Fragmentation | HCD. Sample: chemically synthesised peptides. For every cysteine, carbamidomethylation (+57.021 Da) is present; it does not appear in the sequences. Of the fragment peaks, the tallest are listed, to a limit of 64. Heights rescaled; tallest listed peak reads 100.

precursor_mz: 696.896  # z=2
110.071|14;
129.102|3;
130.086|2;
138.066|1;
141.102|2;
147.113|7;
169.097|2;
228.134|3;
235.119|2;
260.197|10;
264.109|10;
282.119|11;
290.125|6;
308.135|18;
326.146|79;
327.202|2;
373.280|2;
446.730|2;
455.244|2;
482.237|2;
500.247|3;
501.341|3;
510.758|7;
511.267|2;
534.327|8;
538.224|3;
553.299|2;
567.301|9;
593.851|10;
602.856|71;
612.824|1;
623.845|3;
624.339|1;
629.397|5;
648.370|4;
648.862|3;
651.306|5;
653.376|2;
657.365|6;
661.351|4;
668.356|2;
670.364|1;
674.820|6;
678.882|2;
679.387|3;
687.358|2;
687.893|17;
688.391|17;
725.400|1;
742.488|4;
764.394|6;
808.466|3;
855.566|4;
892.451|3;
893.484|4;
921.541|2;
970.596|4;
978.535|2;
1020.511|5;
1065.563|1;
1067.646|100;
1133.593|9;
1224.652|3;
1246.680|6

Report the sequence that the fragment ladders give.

The 2+ precursor ion, m/z 696.896, has neutral mass 1391.777 Da.

Series: y; read from: C-terminus; start: water plus a proton (19.018):
y1 147.113: +128.095 = K
y2 260.197: +113.084 = L/I
y3 373.280: +113.083 = L/I
y4 501.341: +128.061 = Q
y5 629.397: +128.056 = Q
y6 742.488: +113.091 = L/I
y7 855.566: +113.078 = L/I
y8 970.596: +115.030 = D
y9 1067.646: +97.050 = P
Intact peptide (MH+) less the final y ion: 325.14 = a gap of unknown composition

We read the b series from the N-terminus, starting from a proton (1.007):
b(n) 326.146: +325.139 = a gap of unknown composition
b(n) 538.224: +212.078 = maybe D + P; order not shown
b(n) 651.306: +113.082 = L/I
b(n) 764.394: +113.088 = L/I
b(n) 892.451: +128.057 = Q
b(n) 1020.511: +128.060 = Q
b(n) 1133.593: +113.082 = L/I
b(n) 1246.680: +113.087 = L/I
From the end of the b ladder to the whole peptide (MH+, less water): 128.09 = K

Result: [325.139]PDLLQQLLK, incomplete where a mass is shown. L = Leu or Ile.

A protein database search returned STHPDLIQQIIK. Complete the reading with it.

325.139 = STH (calculated 325.139)
Its calculated mass is 1391.777 Da, and the precursor gives 1391.777.

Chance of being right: 0.99
Peak assignments: y9 at 1067.646 | b3 at 326.146 | y10(2+) at 602.856 | b3-H2O at 308.135 | precursor-H2O(2+) isotope at 688.391 | precursor-H2O(2+) at 687.893 | immonium H at 110.071 | y10-H2O(2+) at 593.851 | y2 at 260.197 | b10(2+) at 567.301 | b10 at 1133.593 | y9(2+) at 534.327 | y1 at 147.113 | b9(2+) at 510.758 | b7 at 764.394 | b11 at 1246.680 | y5 at 629.397 | b9 at 1020.511 | b6 at 651.306 | y8 at 970.596 | y7 at 855.566 | y6 at 742.488 | b8 at 892.451 | b5 at 538.224 | y1-H2O at 129.102 | b11(2+) at 623.845 | y4 at 501.341 | y3 at 373.280 | y11(2+) at 653.376 | int HP at 235.119 | y1-NH3 at 130.086 | b8(2+) at 446.730